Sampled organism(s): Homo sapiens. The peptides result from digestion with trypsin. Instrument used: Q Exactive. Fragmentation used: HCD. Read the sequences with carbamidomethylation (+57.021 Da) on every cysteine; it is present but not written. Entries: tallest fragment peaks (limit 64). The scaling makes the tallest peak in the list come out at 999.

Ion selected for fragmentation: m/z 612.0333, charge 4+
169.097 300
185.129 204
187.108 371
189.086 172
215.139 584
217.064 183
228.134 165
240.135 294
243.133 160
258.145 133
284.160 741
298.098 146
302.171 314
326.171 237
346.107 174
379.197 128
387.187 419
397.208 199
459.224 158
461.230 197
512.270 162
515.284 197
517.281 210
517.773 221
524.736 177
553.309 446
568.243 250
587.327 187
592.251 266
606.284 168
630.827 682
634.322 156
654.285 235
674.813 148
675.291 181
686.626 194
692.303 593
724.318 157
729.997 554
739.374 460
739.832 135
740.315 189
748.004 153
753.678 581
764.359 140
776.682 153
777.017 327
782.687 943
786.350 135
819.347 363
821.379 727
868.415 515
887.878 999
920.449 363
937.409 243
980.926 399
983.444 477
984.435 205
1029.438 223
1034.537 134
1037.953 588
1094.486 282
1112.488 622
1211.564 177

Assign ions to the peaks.
553.31 y4 | 739.37 y6 +GE | 868.42 y7 +E | 983.44 y8 +D | 1112.49 y9 +E | 1211.56 y10 +V | 606.28 y10(2+) | 674.81 y11(2+) +H | 819.35 y13(2+) +CE | 887.88 y14(2+) +H | 592.25 y14(3+) | 937.41 y15(2+) +V | 980.93 y16(2+) +S | 654.29 y16(3+) | 1037.95 y17(2+) +N | 692.30 y17(3+) | 1094.49 y18(2+) +L | 730.00 y18(3+) | 753.68 y19(3+) +A | 782.69 y20(3+) +S | 187.11 b2 +VS | 258.15 b3 +A | 1029.44 y17-NH3(2+) | 169.10 b2-H2O | 240.14 b3-H2O | 185.13 int AL | 228.13 int LN | 298.10 int HC

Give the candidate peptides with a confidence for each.
VSALNSVHCEHVEDEGESRYK (confident)